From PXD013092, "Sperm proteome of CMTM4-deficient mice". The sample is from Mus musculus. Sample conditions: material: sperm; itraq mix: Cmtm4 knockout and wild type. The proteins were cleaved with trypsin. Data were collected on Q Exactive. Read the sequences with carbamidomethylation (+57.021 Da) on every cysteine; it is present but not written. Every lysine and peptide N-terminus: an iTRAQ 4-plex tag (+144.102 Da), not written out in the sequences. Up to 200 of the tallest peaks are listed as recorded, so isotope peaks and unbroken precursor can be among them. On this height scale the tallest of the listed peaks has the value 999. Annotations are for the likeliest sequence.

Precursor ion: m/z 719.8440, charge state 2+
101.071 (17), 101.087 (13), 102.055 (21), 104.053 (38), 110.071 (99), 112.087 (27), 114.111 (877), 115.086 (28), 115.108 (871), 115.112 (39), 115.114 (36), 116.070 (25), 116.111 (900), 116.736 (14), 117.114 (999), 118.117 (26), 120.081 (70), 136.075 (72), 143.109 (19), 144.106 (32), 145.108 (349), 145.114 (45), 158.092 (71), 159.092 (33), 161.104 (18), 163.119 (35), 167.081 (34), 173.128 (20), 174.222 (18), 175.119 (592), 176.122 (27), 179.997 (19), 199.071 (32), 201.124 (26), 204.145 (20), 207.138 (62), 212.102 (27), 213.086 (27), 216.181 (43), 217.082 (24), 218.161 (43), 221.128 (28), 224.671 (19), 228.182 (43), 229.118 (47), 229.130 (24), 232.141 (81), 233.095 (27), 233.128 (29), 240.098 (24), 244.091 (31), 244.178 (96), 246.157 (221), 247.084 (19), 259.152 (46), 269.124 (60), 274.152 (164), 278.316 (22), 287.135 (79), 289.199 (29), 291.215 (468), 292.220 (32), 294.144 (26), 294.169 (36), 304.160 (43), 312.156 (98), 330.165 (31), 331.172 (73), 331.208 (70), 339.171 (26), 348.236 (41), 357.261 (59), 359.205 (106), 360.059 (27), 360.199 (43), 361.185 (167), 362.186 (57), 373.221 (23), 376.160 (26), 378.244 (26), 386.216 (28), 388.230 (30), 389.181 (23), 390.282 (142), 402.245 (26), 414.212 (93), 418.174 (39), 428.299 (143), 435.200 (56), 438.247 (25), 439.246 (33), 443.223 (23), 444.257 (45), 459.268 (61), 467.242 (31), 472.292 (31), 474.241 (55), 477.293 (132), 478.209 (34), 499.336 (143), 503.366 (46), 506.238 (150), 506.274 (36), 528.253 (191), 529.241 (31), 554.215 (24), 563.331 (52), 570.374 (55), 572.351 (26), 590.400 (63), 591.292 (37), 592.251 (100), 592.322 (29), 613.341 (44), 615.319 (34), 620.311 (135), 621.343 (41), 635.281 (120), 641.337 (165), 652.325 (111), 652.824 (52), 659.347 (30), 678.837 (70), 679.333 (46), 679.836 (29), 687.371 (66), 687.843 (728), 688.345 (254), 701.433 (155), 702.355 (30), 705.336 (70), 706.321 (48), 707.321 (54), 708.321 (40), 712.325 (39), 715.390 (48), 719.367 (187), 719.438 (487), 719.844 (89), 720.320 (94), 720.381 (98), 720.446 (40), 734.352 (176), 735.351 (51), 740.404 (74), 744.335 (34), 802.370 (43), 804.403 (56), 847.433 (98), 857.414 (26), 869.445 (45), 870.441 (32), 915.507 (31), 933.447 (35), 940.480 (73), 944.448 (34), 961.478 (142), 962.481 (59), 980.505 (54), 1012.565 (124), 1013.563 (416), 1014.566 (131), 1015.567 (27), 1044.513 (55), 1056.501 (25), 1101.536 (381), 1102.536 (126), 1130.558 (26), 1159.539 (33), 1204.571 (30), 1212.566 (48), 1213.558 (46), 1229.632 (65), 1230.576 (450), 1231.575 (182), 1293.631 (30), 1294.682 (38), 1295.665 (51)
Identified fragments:
175.119	y1 +R
304.160	y2 +E
435.200	y3 +M
506.238	y4 +A
635.281	y5 +E
734.352	y6 +V
847.433	y7 +I
961.478	y8 +N
274.152	b1 +E
331.172	b2 +G
478.209	b3 +M[Oxidation]
592.251	b4 +N
705.336	b5 +I
804.403	b6 +V
933.447	b7 +E
158.092	y1-NH3
287.135	y2-NH3
418.174	y3-NH3
944.448	y8-NH3
1044.513	y9-CH4SO
1101.536	y10-CH4SO
414.212	b3-CH4SO
528.253	b4-CH4SO
641.337	b5-CH4SO
740.404	b6-CH4SO
869.445	b7-CH4SO
940.480	b8-CH4SO
246.157	a1
687.843	p-CH4SO(2+)
719.844	p(2+)
474.241	internal-M[Oxidation]NIV
102.055	Imm-E
104.053	Imm-M
112.087	Imm-R-NH3
145.108	tag ion
114.111	tag reporter
115.108	tag reporter
115.112	tag reporter
115.114	tag reporter
116.111	tag reporter
117.114	tag reporter
118.117	tag reporter iso1
176.122	y1 iso1
688.345	p-CH4SO(2+) iso1
735.351	y6 iso1
870.441	b7-CH4SO iso1
962.481	y8 iso1
1102.536	y10-CH4SO iso1
Proposed sequence: EGM[Oxidation]NIVEAMER
Assignment confidence: confident, 99%
Modifications: oxidation on M3
Theoretical neutral mass: 1437.6714 Da
Precursor error: +1.4 ppm
Cleavages seen: 10 of 10
Source protein: Peptidyl-prolyl cis-trans isomerase A (Ppia, P17742)
Protein positions: 134-144
Taxon: Mus musculus
Precursor neutral mass: 1437.673 Da
Stretches of unproven order: none